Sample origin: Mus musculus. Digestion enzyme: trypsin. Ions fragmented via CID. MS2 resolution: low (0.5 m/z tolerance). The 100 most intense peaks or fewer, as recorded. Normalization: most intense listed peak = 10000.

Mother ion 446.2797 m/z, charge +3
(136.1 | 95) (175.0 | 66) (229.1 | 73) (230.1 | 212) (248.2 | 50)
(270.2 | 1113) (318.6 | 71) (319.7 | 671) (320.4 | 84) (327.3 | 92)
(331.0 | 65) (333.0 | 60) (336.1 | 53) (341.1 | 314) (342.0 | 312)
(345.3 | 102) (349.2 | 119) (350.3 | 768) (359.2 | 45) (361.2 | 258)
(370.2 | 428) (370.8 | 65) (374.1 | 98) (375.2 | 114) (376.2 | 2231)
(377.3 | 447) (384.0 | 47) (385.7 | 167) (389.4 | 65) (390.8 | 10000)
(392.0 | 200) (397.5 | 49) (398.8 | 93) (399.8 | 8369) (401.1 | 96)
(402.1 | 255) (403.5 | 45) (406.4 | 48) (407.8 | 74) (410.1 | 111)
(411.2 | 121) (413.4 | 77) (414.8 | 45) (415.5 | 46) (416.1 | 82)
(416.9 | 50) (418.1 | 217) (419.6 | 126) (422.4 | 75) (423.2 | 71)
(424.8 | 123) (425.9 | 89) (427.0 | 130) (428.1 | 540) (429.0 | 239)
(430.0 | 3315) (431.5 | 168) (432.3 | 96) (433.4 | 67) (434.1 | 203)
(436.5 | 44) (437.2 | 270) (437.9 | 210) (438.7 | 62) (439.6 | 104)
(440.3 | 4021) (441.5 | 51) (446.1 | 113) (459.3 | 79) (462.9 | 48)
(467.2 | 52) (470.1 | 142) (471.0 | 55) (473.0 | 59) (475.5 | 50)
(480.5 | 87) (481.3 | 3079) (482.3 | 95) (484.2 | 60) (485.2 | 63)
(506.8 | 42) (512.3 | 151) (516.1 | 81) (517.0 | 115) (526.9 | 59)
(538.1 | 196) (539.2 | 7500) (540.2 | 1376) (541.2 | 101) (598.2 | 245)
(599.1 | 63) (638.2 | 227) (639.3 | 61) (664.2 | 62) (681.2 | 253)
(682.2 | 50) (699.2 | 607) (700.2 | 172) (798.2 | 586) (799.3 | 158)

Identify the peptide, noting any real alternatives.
{"[TMT6plex]-GPTLTVYK[TMT6plex]": 0.98}

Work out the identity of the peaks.
y2²⁺ at 270.2, y3²⁺ at 319.7, b5-H2O²⁺ at 341.1, b5²⁺ at 350.3, y4-H2O²⁺ at 361.2, y4²⁺ at 370.2, y1 at 376.2, y1 13C at 377.3, b6-H2O²⁺ at 390.8, b6²⁺ at 399.8, p-H2O³⁺ at 440.3, b7²⁺ at 481.3, y2 at 539.2, y2 13C at 540.2, b4 at 598.2, b4 13C at 599.1, y3 at 638.2, y3 13C at 639.3, b5-H2O at 681.2, b5-H2O 13C at 682.2, b5 at 699.2, b5 13C at 700.2, b6 at 798.2, b6 13C at 799.3

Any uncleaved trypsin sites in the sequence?
The peptide contains none.